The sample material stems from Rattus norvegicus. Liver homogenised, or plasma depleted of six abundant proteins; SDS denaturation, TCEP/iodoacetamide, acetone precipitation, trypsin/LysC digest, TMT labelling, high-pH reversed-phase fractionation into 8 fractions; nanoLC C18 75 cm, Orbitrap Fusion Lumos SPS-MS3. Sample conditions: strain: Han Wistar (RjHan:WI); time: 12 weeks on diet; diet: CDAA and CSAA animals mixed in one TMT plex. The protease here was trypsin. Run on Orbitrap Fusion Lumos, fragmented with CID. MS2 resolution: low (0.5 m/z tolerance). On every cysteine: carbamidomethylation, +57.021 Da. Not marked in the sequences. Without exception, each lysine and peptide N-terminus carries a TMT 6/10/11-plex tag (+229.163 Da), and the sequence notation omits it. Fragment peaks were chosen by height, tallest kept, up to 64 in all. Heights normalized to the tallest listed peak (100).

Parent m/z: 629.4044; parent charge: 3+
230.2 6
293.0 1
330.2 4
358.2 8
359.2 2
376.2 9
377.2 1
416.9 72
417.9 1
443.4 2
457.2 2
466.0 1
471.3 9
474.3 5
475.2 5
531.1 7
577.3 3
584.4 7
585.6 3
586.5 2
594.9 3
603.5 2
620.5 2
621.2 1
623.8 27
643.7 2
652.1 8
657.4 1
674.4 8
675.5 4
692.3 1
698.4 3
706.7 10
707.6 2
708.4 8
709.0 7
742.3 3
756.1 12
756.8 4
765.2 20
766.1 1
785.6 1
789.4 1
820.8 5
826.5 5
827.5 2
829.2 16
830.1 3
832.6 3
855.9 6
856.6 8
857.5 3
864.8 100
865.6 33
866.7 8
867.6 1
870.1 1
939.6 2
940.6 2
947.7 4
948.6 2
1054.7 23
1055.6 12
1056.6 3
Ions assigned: 416.9 y3^2, 1054.7 b7, 765.2 y9^2, 756.1 b9^2 or y9-H2O^2, 1055.6 b7 isotope, 706.7 b8^2, 376.2 y1, 471.3 b2, 358.2 b1, 708.4 y8^2, 652.1 y7^2, 584.4 b3, 474.3 y4^2, 826.5 b5, 947.7 y4, 330.2 a1, 698.4 b4, 594.9 y6^2, 832.6 y3, 585.6 b3 isotope, 443.4 a2, 948.6 y4 isotope, 827.5 b5 isotope, 377.2 y1 isotope
Candidate peptides: {"QILNQIDKVK": "near certain, 99%"}
Mods: only the fixed ones | Formula: C77[13C]12H155N18[15N]3O22 | Mass error: -2.9 ppm | Backbone bonds with an ion: 9 of 9 | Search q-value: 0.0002 | Protein match: Alpha-2-HS-glycoprotein (Ahsg, P24090) | Position in protein: 58-67 | Observed mass: 1885.191 Da | Order taken from the database: none